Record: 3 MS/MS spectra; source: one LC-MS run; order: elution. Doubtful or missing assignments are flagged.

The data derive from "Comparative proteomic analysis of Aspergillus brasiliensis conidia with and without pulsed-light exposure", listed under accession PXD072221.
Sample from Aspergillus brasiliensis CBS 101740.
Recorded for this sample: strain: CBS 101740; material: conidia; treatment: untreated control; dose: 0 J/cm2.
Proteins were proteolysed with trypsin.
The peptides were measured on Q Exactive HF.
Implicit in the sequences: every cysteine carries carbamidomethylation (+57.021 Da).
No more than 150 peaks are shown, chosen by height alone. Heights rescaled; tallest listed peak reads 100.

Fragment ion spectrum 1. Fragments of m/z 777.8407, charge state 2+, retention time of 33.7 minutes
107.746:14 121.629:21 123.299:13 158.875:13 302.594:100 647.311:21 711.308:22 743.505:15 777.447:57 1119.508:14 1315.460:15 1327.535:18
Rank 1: QVDDGSLEPEYM(ox)R
Conf.: uncertain, 60%
Lower-ranked matches: other (uncertain, 40%)
Labelled peaks: y5 (711.31), y5-CH4SO (647.31), y11 (1327.54)

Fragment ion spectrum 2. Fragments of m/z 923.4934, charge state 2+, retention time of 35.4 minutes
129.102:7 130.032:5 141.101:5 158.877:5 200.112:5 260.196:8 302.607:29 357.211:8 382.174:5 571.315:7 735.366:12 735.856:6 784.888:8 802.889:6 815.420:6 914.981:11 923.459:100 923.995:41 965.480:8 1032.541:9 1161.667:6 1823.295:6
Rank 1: KLDVDDKGSLDEATVIK
Conf.: probable, 90%
Molecular formula: C79H136N20O30; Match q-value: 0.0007
Labelled peaks: b14-H2O++ (735.37), prec-NH3++ (914.98), y10 (1032.54), b15-H2O++ (784.89), y2 (260.20), b3 (357.21), b5 (571.32), y1-H2O (129.10), y15++ (802.89), b14-NH3++ (735.86)

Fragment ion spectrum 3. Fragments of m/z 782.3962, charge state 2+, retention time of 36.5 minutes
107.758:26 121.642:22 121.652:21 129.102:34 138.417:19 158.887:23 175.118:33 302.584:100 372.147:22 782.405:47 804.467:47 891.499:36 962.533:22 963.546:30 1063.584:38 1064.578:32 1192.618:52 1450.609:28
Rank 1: DANAETASPFGSLKR
Conf.: probable, 90%
Molecular formula: C66H106N20O24; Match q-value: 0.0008
Labelled peaks: y11 (1192.62), y7 (804.47), y10 (1063.58), y8 (891.50), y1 (175.12), b4 (372.15), y9 (962.53)